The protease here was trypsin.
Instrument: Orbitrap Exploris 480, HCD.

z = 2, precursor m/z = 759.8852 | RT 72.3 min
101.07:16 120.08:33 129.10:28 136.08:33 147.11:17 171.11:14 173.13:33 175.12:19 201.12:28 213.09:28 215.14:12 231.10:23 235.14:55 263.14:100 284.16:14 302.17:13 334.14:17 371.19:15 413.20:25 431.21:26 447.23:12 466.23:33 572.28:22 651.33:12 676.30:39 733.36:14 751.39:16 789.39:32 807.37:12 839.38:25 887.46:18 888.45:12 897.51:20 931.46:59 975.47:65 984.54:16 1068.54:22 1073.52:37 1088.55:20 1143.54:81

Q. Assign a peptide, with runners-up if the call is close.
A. SLTEIWLGGDHYK (secure)

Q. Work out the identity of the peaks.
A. 975.47: y8; 676.30: y6; 136.08: Y immonium; 173.13: a2; 789.39: y7; 201.12: b2; 129.10: y1-H2O; 431.21: b4; 413.20: b4-H2O; 1088.55: y9; 147.11: y1; 284.16: b3-H2O; 302.17: b3; 447.23: y3

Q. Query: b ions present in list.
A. b2, b3 and b4.

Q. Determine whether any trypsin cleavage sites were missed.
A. None present.

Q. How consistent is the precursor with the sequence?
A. Referenced to the computed m/z of 759.8830, the error is +2.9 ppm.